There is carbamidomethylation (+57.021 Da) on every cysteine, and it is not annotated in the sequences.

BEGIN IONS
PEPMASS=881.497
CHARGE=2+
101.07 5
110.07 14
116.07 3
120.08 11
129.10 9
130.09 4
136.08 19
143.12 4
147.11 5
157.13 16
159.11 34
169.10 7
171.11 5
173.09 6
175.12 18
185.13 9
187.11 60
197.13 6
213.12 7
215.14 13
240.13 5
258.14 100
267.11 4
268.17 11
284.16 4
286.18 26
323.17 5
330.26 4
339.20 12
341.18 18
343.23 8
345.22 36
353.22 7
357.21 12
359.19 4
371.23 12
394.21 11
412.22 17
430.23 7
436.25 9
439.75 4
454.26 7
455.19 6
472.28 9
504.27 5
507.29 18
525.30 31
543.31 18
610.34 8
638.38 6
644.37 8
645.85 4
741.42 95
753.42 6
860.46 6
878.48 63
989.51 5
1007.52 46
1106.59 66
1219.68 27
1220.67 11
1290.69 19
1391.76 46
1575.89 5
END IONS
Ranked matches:
* SVAITAIVEHPALDAVR | confident
Theoretical neutral mass: 1760.9785 Da | Intensity explained: 82% | Cleavages seen: 12 of 16 | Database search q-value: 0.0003 | Precursor neutral mass: 1760.979 Da | Order not fixed by the main ion series: S1-V2, A12-D14, A15-V16
Fragment assignments: 110.07 = Imm-H, 143.12 = int VA-CO, 157.13 = int AI-CO, 159.11 = a2, 169.10 = b2-H2O, 171.11 = int VA, 173.09 = int TA, 175.12 = y1, 185.13 = int AI, 187.11 = b2, 197.13 = int IT-H2O, 215.14 = int IT, 240.13 = b3-H2O, 258.14 = b3, 267.11 = int EH, 268.17 = int AIT-H2O, 286.18 = int AIT, 343.23 = a4, 345.22 = y3, 353.22 = b4-H2O, 357.21 = int AITA, 371.23 = b4, 439.75 = y8 2+, 454.26 = b5-H2O, 472.28 = b5, 504.27 = y9 2+, 525.30 = b6-H2O, 543.31 = b6, 610.34 = y11 2+, 638.38 = b7-H2O, 644.37 = y6, 645.85 = y12 2+, 741.42 = y7, 860.46 = y8-H2O, 878.48 = y8, 989.51 = y9-H2O, 1007.52 = y9, 1106.59 = y10, 1219.68 = y11, 1290.69 = y12, 1391.76 = y13, 1575.89 = y15

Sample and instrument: Enzymatic digestion was performed using trypsin. Instrument | Q Exactive. These are deconvoluted peaks, so an ion of higher charge, the precursor included, can appear at its 1+ m/z.